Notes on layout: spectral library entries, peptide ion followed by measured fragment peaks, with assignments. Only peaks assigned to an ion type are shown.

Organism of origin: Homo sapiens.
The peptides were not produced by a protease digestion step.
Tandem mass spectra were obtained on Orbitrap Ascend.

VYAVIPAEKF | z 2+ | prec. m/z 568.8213
120.081 34 imm F
136.076 64 imm Y
166.086 26 y1
235.144 91 a2
263.139 29 b2
298.139 21 internal PAE
334.176 49 b3
591.314 100 y5
704.398 44 y6
803.467 14 y7
874.506 85 y8
1037.572 17 y9
How sure: 0.98

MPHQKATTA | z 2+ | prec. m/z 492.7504
110.071 5 imm H
173.093 1 y2-H2O
191.103 6 y2
203.103 1 internal TT
235.119 4 internal PH
266.125 3 internal HQ
348.150 2 b3-H2O
366.161 2 b3
369.698 5 y7-H2O^2+
394.220 1 internal HQK
439.224 1 b8-H2O^2+
483.743 5 precursor-H2O^2+
601.333 2 y6-H2O
602.318 2 y6-NH3
619.341 7 y6
675.340 1 b6-H2O
756.401 100 y7
776.388 2 b7-H2O
794.397 2 b7
835.444 3 y8-H2O
853.449 29 y8
895.445 3 b8
How sure: 0.99